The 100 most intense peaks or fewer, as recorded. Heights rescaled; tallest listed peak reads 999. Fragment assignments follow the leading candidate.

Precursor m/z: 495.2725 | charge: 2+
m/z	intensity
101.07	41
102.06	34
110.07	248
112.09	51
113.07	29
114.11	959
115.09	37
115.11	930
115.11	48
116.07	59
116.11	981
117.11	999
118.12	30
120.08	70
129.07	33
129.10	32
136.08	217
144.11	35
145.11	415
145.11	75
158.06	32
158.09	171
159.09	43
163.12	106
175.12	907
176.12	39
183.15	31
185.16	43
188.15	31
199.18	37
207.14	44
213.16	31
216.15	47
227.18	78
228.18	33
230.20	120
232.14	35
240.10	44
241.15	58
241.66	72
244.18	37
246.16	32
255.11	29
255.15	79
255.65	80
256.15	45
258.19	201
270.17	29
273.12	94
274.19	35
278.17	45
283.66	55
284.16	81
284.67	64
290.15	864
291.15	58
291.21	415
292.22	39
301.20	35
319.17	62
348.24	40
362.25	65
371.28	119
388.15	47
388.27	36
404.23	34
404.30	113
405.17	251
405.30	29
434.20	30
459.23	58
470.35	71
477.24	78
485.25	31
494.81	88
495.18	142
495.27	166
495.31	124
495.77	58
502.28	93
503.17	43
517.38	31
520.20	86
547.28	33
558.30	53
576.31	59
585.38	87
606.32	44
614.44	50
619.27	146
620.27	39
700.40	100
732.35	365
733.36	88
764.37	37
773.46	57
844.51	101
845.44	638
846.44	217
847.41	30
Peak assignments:
175.12	y1 +R
290.15	y2 +D
405.17	y3 +D
520.20	y4 +D
619.27	y5 +V
732.35	y6 +L
258.19	b1 +(itraq4)-L
371.28	b2 +L
470.35	b3 +V
585.38	b4 +D
700.40	b5 +D
158.09	y1-NH3
273.12	y2-NH3
388.15	y3-NH3
503.17	y4-NH3
230.20	a1
495.27	p^2
185.16	internal-LV-CO
213.16	internal-LV
112.09	imm. R-NH3
145.11	cleaved tag
114.11	reporter ion
115.11	reporter ion
115.11	reporter ion
116.11	reporter ion
117.11	reporter ion
118.12	reporter ion isotope
176.12	y1 isotope
291.15	y2 isotope
495.77	p^2 isotope
620.27	y5 isotope
733.36	y6 isotope
ID: (itraq4)-LLVDDDR [near certain]
Molecular formula: C39[13C]3H72N11[15N]O15
Precursor mass error: -0.7 ppm
Cleavages seen: 6 of 6
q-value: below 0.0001
Protein's organism: Mus musculus

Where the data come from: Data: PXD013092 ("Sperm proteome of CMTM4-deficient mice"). Sample source (organism): Mus musculus. Recorded for this sample: material: sperm; itraq mix: Cmtm4 knockout and wild type. Digestion was done with trypsin. Source instrument: Q Exactive.